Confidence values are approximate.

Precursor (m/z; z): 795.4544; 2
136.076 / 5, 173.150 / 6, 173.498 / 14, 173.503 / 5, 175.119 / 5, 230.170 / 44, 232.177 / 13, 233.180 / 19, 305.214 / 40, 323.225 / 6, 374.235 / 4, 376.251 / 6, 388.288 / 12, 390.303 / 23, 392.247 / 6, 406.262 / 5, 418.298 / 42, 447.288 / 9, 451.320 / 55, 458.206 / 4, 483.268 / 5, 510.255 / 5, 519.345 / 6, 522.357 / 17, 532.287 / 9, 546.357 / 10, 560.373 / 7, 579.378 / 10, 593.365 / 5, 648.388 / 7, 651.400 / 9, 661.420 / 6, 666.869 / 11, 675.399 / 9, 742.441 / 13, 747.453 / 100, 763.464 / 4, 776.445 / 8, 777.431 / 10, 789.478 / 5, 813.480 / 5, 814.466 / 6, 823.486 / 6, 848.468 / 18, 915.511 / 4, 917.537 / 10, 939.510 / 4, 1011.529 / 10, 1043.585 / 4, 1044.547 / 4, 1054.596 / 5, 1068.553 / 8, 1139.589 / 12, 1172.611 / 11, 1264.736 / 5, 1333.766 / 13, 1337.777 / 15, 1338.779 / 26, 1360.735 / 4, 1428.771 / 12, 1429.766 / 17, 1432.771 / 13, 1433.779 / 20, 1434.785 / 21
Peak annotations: y1 at 451.320, y2 at 579.378, y3 at 742.441, y4 at 813.480, y7 at 1172.611, b1 at 418.298, b2 at 519.345, b3 at 648.388, b4 at 777.431, b5 at 848.468, b6 at 1011.529, b7 at 1139.589, a1 at 390.303, imm Y at 136.076, tag ion at 305.214
Possible identities:
#1 [TMTpro]-LTEEAYQK[TMTpro], probability 50%
#2 [TMTpro]-ITEEAYQK[TMTpro], probability 50%

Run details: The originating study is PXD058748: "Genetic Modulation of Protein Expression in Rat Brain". This one is from Rattus norvegicus. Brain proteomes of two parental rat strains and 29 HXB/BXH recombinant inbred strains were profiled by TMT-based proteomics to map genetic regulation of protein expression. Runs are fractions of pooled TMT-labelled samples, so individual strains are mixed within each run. The digesting enzyme was trypsin. Mass spectrometer Orbitrap Fusion, fragmentation HCD.